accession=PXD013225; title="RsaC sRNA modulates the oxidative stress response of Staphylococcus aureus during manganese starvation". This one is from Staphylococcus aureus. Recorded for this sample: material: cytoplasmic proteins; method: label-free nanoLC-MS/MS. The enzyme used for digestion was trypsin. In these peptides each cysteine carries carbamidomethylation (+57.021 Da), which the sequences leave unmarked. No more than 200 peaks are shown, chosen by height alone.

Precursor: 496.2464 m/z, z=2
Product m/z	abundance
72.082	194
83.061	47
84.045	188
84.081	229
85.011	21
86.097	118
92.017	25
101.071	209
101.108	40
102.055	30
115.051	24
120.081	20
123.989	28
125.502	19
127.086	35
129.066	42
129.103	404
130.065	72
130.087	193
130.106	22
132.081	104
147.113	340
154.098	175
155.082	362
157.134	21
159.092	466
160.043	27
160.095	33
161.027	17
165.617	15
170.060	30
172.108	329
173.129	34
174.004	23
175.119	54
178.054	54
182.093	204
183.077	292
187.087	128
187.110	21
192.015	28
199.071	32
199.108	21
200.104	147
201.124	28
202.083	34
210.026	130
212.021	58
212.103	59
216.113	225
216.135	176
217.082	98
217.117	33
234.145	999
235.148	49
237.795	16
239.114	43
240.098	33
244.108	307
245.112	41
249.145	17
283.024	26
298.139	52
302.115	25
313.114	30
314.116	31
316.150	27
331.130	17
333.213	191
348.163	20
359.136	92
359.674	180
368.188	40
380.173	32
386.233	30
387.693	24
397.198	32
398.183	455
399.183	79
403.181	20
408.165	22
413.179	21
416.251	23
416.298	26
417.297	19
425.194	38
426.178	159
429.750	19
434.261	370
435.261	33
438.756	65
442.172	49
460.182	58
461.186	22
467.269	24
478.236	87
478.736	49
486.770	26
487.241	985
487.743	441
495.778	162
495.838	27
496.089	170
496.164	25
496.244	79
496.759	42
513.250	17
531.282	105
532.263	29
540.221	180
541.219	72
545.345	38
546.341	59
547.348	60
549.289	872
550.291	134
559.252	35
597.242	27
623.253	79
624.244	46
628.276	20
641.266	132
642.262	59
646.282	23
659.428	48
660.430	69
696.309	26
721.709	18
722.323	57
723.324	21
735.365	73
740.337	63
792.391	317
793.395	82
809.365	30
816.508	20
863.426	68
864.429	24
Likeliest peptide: QAGWDTVSK
Posterior probability: 0.99
Alternative assignments: none in contention
Modifications: none
Theoretical neutral mass: 990.4771 Da
Precursor mass error: +1.2 ppm
Matched intensity: 71%
Cleavages seen: 8 of 8
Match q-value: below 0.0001
Precursor neutral mass: 990.478 Da
Assigned peaks: 147.113 = y1; 234.145 = y2; 333.213 = y3; 434.261 = y4; 549.289 = y5; 735.365 = y6; 368.188 = y6(2+); 792.391 = y7; 863.426 = y8; 200.104 = b2; 129.103 = y1-18; 130.087 = y1-17; 216.135 = y2-18; 416.251 = y4-18; 531.282 = y5-18; 532.263 = y5-17; 359.674 = y6-17(2+); 387.693 = y7-18(2+); 182.093 = b2-18; 183.077 = b2-17; 239.114 = b3-18; 240.098 = b3-17; 425.194 = b4-18; 426.178 = b4-17; 540.221 = b5-18; 641.266 = b6-18; 740.337 = b7-18; 101.071 = a1; 172.108 = a2; 487.241 = parent-18(2+); 496.244 = parent(2+); 129.066 = int. AG; 173.129 = int. TV-28; 187.110 = int. VS; 199.071 = int. DT-18; 201.124 = int. TV; 216.113 = int. GW-28; 217.082 = int. DT; 244.108 = int. GW; 298.139 = int. DTV-18; 302.115 = int. WD; 316.150 = int. DTV; 359.136 = int. GWD; 403.181 = int. DTVS; 460.182 = int. GWDT; 72.082 = V immonium; 84.045 = Q-17 immonium; 84.081 = K-17 immonium; 101.108 = K immonium; 159.092 = W immonium; 130.106 = y1-18 iso1; 160.095 = W immonium iso1; 217.117 = int. GW-28 iso1; 235.148 = y2 iso1; 245.112 = int. GW iso1; 435.261 = y4 iso1; 461.186 = int. GWDT iso1; 487.743 = parent-18(2+) iso1; 550.291 = y5 iso1; 793.395 = y7 iso1; 864.429 = y8 iso1